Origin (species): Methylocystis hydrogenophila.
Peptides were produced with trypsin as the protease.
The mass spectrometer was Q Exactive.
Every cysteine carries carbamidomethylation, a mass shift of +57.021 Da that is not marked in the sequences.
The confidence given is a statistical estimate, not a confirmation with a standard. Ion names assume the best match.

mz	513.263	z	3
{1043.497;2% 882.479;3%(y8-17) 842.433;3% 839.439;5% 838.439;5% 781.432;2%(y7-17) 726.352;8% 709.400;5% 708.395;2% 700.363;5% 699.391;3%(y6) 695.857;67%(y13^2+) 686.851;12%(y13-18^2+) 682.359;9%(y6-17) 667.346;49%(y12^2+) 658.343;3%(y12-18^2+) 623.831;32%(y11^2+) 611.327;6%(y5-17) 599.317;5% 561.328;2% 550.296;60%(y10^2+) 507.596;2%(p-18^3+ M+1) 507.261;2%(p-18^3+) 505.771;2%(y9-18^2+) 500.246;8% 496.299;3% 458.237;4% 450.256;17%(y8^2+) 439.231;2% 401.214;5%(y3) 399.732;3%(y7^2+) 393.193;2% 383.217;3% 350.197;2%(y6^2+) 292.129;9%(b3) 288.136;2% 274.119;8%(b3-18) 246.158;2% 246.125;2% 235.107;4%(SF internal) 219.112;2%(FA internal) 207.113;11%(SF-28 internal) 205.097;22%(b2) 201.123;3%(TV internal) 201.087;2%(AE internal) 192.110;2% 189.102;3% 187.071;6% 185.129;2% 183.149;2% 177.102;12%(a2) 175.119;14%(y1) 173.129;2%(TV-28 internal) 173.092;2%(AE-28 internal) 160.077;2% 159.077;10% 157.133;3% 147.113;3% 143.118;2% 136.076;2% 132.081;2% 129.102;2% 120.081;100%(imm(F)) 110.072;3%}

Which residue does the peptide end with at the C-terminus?
It is arginine (R).

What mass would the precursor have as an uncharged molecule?
1536.767 Da, from (m/z − 1.00728) × 3.

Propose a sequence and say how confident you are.
FGSFAETVAARPER (confidence 99%)

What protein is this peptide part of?
JAB domain-containing protein (EHO51_00785, A0A3G8M158, Methylocystis rosea), residues 71 to 84; number of other genes with the same peptide: 1.